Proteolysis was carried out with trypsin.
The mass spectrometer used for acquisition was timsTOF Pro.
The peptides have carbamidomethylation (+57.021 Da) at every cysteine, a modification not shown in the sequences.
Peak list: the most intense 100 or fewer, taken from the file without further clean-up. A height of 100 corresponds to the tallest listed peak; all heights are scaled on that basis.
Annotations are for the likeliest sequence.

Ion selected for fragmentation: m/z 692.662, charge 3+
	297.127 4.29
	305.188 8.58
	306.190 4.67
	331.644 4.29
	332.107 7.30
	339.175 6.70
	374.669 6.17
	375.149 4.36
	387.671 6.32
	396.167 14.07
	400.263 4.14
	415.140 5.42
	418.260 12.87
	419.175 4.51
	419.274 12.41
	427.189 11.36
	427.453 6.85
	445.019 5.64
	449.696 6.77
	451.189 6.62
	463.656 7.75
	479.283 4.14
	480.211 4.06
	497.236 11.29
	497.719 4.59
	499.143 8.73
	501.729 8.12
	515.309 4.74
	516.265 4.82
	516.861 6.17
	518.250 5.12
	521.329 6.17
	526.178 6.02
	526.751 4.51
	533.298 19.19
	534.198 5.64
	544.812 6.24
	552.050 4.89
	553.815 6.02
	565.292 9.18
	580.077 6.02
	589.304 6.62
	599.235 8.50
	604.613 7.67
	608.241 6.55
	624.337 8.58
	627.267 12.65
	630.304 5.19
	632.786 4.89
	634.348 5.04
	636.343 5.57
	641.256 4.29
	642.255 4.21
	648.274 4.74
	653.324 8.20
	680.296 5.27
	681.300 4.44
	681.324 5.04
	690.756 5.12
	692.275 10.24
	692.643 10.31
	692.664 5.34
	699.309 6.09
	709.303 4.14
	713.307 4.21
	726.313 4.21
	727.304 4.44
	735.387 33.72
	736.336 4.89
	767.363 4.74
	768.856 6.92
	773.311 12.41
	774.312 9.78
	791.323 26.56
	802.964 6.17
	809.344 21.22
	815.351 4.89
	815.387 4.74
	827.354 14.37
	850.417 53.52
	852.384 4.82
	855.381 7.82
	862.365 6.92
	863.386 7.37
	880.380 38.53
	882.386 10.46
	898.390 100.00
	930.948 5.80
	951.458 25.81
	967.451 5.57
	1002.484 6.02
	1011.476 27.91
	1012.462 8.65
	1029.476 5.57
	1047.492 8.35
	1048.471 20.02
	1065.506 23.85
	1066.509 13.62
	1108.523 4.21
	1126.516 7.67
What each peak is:
y3 +GTK: 305.188
y4 +I: 418.260
y5 +D: 533.298
y6 +T: 634.348
y7 +T: 735.387
y8 +D: 850.417
y9 +T: 951.458
y10 +N: 1065.506
b7: 726.313
b8 +T: 827.354
b9 +A: 898.390
b9++: 449.696
b10 +I: 1011.476
y4-H2O: 400.263
y5-NH3: 516.265
y10-H2O: 1047.492
y10-NH3: 1048.471
b8-H2O: 809.344
b9-H2O: 880.380
b10-H2O++: 497.236
b14-NH3++: 713.307
prec+++: 692.664
internal TDTT: 419.175
y10 isotope: 1066.509
Candidate: EAGTHETTAINTDTTDIGTK
Estimated confidence: 99%
Monoisotopic mass: 2074.9655 Da
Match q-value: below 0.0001
Source protein: Mucin-2-like (LOC115197281, A0A673W8Y9)